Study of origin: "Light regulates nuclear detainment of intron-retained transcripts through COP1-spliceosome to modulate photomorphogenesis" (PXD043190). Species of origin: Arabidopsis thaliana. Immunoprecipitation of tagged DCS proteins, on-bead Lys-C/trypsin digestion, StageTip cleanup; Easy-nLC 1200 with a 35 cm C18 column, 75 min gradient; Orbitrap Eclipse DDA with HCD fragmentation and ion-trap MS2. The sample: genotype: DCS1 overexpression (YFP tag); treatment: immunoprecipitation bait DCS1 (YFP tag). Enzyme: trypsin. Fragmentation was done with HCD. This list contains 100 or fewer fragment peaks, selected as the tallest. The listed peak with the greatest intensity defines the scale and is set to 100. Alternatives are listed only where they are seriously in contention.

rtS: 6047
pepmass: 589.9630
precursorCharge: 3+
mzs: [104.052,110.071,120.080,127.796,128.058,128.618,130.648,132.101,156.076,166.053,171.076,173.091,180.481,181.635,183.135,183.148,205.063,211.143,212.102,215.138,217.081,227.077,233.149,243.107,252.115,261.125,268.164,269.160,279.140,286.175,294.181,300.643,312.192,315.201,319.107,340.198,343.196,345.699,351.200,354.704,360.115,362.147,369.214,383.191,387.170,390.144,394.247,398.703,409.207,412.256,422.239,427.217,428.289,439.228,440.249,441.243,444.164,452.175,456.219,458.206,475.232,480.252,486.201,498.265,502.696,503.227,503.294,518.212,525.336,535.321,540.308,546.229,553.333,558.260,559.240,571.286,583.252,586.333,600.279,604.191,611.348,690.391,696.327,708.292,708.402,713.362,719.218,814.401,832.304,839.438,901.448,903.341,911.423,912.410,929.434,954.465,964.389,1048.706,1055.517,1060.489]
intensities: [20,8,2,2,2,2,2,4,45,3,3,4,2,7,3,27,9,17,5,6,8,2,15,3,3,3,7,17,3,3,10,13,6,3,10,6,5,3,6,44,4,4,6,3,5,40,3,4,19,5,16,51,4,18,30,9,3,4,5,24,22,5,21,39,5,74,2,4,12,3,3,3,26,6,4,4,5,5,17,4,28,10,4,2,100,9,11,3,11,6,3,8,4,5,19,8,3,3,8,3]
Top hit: M[Oxidation]GNALPLTDMPLGTAIH (firm, 99%)
Modifications: oxidation on M1 | Formula: C76H126N20O24S2 | Observed mass: 1766.867 Da | Peptide ends: one end was not made by the enzyme | Order taken from the database: M1-G2
Assigned peaks: y1 at 156.076, y2 at 269.160, y3 at 340.198, y4 at 441.243, y5 at 498.265, y6 at 611.348, y7 at 708.402, y7++ at 354.704, y8 at 839.438, y9 at 954.465, y10 at 1055.517, b2 at 205.063, b3 at 319.107, b4 at 390.144, b5 at 503.227, b6 at 600.279, b7 at 713.362, b8 at 814.401, b9 at 929.434, y5-H2O at 480.252, y7-H2O at 690.391, y7-H2O++ at 345.699, b5-CH4SO at 439.228, b5-NH3 at 486.201, b6-NH3 at 583.252, b7-NH3 at 696.327, b9-H2O at 911.423, b9-NH3 at 912.410, a4 at 362.147, a5 at 475.232, internal TA at 173.091, internal LP-CO at 183.148, internal LP at 211.143, internal LT at 215.138, internal TD at 217.081, internal GNA at 243.107, internal PLG at 268.164, internal TAI at 286.175, internal PLT-H2O at 294.181, internal PLT at 312.192, internal LGTA at 343.196, internal PLGT at 369.214, internal PLTD at 427.217, internal PLGTA at 440.249, internal PLGTAI at 553.333, internal PLTDM at 558.260, imm(M) at 104.052, imm(H) at 110.071